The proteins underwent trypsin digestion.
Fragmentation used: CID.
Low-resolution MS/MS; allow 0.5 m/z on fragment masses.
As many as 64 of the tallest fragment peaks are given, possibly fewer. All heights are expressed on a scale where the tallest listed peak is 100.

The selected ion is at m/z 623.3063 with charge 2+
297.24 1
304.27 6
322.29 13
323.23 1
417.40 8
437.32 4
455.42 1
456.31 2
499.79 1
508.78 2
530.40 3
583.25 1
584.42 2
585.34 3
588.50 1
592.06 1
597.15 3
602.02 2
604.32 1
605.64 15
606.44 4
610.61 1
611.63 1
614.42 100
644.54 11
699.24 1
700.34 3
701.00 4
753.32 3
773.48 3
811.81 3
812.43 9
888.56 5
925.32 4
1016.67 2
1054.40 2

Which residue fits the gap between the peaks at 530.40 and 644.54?
The gap comes to 114.14. The residue that fits is asparagine (N), residue mass 114.04.

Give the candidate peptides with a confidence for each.
QTQDENLLER (99%)

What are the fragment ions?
{"614.42": "prec-H2O²⁺", "644.54": "y5", "812.43": "b7-NH3", "417.40": "y3", "304.27": "y2", "888.56": "y7", "773.48": "y6", "585.34": "b5-NH3", "530.40": "y4", "456.31": "b4-NH3"}

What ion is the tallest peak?
m/z 614.42 is prec-H2O²⁺: the whole peptide after loss of water.

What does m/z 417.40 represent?
Ion: y3. m/z: 417.40. Corresponds to the last 3 residues (LER), charge 1+.

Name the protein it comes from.
Nidogen-1 (A0A8W8IDE4), residues 115 to 124.

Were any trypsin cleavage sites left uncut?
Missed cleavages: none.